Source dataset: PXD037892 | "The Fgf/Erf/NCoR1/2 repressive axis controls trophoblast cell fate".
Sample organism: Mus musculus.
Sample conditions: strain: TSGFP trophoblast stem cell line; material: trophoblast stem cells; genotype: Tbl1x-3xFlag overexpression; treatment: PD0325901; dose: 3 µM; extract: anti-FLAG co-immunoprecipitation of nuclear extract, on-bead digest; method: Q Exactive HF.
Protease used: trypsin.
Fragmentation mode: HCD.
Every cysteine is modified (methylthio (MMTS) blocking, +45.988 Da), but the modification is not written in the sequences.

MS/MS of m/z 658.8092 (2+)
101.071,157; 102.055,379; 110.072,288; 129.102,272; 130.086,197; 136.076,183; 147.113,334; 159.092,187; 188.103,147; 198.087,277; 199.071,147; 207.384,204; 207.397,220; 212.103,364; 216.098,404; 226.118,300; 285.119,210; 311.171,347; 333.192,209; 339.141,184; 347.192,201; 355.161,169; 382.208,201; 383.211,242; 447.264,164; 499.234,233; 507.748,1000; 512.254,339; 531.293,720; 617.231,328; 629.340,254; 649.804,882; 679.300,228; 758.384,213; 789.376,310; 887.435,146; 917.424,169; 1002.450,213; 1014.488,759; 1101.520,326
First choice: QSSPQEEPTWK
Probability: 0.99
Mods: none
Mass error: -0.5 ppm
Matched intensity: 63%
Cleavages seen: 6 of 10
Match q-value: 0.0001
Ions assigned: 101.071 -> a1; 102.055 -> immonium E; 129.102 -> y1-18; 130.086 -> y1-17; 147.113 -> y1; 159.092 -> immonium W; 188.103 -> a2; 198.087 -> b2-18; 199.071 -> b2-17; 216.098 -> b2; 226.118 -> internal PQ; 285.119 -> b3-18; 333.192 -> y2; 355.161 -> internal PQE; 499.234 -> y8-17^2; 507.748 -> y8^2; 531.293 -> y4; 649.804 -> p-18^2; 789.376 -> y6; 1014.488 -> y8; 1101.520 -> y9